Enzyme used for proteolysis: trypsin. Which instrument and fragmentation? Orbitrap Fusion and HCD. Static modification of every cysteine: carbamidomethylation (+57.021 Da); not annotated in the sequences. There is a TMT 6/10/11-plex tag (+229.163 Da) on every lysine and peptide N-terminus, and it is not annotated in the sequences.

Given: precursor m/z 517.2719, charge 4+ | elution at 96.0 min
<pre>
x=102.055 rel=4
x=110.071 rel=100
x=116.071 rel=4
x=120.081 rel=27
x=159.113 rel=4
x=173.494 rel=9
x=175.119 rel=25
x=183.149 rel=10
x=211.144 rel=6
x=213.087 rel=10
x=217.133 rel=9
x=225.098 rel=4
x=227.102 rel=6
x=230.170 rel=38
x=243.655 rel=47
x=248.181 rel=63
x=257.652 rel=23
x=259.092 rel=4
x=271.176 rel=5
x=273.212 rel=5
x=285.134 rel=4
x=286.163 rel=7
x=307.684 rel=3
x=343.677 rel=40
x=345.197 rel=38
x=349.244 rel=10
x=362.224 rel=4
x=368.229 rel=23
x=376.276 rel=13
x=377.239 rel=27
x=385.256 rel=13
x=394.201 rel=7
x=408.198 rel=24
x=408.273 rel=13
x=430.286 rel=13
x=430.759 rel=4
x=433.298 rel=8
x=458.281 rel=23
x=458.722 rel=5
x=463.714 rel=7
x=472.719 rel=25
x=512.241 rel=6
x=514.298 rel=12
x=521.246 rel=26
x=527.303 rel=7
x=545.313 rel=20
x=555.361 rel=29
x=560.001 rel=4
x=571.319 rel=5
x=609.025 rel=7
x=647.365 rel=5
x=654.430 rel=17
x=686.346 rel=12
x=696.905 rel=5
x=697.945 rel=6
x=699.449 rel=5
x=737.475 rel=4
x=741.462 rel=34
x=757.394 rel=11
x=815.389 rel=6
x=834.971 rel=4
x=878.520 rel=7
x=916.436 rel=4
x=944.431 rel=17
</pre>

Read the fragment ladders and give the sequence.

Precursor m/z = 517.2719, charge = 4+, neutral mass = 2065.058 Da.

Start at 19.018 (water plus a proton) and follow the y series from the C-terminus:
y1 175.119: +156.101 = R
y3 385.256: +210.137 = a mass that would fit L/I + P
y5 555.361: +170.105 = a mass that would fit A + V, or G + L/I
y6 654.430: +99.069 = V
y7 741.462: +87.032 = S
y8 878.520: +137.058 = H
Final y -> MH+: 1187.55 = unidentified residues

b ladder (N-terminus first), start = proton (1.007):
b1 377.239: +376.232 = F with the terminal +229.16
b2 514.298: +137.059 = H
b3 571.319: +57.021 = G
b4 686.346: +115.027 = D
b5 815.389: +129.043 = E
b6 944.431: +129.042 = E

Joining the ladders at b 944.431 and y 878.520: 244.12 = a mass that would fit F + P, or L/I + M

Reading, N- to C-terminus: FHGDEE[gap 244.12]HSV[gap 170.105][gap 210.137]R (unresolved stretches are given as masses).

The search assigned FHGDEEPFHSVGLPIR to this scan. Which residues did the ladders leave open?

244.12: PF, 244.121 by calculation
170.105: GL, 170.106 by calculation
210.137: PI, 210.137 by calculation
The peptide's calculated mass is 2065.058 Da.

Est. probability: 0.99
Assignments: 175.119 is y1 | 385.256 is y3 | 555.361 is y5 | 654.430 is y6 | 741.462 is y7 | 878.520 is y8 | 377.239 is b1 | 514.298 is b2 | 257.652 is b2²⁺ | 571.319 is b3 | 286.163 is b3²⁺ | 686.346 is b4 | 343.677 is b4²⁺ | 815.389 is b5 | 408.198 is b5²⁺ | 944.431 is b6 | 472.719 is b6²⁺ | 521.246 is b7²⁺ | 271.176 is y2-NH3 | 368.229 is y3-NH3 | 430.759 is y8-H2O²⁺ | 463.714 is b6-H2O²⁺ | 512.241 is b7-H2O²⁺ | 349.244 is a1 | 916.436 is a6 | 183.149 is int. LP-CO | 211.144 is int. LP | 225.098 is int. HS | 227.102 is int. EP | 259.092 is int. EE | 285.134 is int. FH | 102.055 is immonium E | 110.071 is immonium H | 120.081 is immonium F | 230.170 is intact tag